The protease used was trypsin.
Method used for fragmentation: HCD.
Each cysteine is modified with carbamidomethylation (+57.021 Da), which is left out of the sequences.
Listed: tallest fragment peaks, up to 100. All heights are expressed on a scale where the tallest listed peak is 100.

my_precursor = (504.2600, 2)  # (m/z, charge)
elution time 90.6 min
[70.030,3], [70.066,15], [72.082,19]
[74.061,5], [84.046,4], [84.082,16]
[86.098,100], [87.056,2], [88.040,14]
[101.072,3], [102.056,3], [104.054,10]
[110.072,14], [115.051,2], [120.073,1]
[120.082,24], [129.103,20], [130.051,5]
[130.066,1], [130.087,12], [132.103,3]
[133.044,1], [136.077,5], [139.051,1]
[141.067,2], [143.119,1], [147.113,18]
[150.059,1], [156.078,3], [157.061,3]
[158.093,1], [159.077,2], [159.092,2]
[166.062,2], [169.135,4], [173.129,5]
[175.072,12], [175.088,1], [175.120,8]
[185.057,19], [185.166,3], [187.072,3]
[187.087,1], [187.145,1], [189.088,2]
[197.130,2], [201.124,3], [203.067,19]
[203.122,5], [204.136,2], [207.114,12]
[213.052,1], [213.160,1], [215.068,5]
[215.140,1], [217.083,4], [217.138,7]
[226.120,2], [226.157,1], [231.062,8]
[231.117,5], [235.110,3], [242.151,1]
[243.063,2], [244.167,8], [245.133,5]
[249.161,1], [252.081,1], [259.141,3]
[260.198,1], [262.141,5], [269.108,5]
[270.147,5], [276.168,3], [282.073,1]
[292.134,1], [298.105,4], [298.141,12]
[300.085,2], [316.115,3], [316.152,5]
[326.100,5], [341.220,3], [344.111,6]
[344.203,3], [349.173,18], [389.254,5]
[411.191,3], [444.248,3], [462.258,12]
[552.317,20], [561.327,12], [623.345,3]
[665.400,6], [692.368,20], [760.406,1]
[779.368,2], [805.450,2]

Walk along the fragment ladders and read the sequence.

The precursor has m/z 504.2600 and charge 2+, which gives a neutral mass of 1006.505 Da.

y ions read from the C-terminal end; the starting point is water plus a proton (19.018):
y1 147.113: +128.095 = K
y2 262.141: +115.028 = D
y3 349.173: +87.032 = S
y4 462.258: +113.085 = L/I
y5 561.327: +99.069 = V
y6 692.368: +131.041 = M
y7 805.450: +113.082 = L/I
From the last y ion up to MH+: 202.06 = a mass that would fit A + M, or D + S

b ladder as read from the N-terminus, with a proton (1.007) as the base:
b2 203.067: +202.060 = a mass that would fit A + M, or D + S
b3 316.152: +113.085 = L/I

These steps get as far as <gap 202.060>LMVLSDK, leaving the gaps open. Leu and Ile weigh the same, so both are written L.

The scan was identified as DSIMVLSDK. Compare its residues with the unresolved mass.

202.060 = DS (calculated 202.059)
Total: 1006.500 Da calculated, 1006.505 Da from the precursor.

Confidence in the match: high, 99%
Marked peaks: 72.082 Imm-V | 84.082 Imm-K-NH3 | 86.098 Imm-L/I | 88.040 a1 | 104.054 Imm-M | 129.103 y1-H2O | 130.087 y1-NH3 | 147.113 y1 | 173.129 internal SI-CO | 175.072 a2 | 185.057 b2-H2O | 185.166 internal VL-CO | 201.124 internal SI | 203.067 b2 | 203.122 internal MV-CO | 213.160 internal VL | 217.138 internal IM-CO | 231.117 internal MV | 245.133 internal IM | 262.141 y2 | 298.141 b3-H2O | 316.152 b3 | 344.203 internal IMV | 349.173 y3 | 444.248 y4-H2O | 462.258 y4 | 561.327 y5 | 692.368 y6 | 805.450 y7